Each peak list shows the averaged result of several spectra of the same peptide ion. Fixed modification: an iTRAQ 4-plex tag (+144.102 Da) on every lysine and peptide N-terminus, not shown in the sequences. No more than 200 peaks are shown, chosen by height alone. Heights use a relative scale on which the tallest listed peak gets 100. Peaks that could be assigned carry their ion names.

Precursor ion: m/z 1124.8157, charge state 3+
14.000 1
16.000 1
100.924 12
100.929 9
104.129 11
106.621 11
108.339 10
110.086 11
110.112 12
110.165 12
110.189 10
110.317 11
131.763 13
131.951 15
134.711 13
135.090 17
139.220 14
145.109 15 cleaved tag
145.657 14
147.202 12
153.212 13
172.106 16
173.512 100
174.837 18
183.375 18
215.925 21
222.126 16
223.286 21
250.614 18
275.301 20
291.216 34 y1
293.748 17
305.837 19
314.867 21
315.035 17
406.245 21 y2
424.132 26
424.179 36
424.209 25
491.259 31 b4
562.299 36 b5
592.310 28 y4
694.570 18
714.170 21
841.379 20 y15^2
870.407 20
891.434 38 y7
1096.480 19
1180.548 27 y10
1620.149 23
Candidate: STSAASTS(ph)DEISGSEGPSTESTSTGNQGEDK
Assignment confidence: outside chance, 30%
Alternative assignments: STSAAS(ph)TSDEISGSEGPSTESTSTGNQGEDK (outside chance, 20%); STSAAST(ph)SDEISGSEGPSTESTSTGNQGEDK (outside chance, 20%); STSAASTSDEIS(ph)GSEGPSTESTSTGNQGEDK (outside chance, 5%)

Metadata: The specimen is from Plasmodium falciparum. Precursors were fragmented using HCD.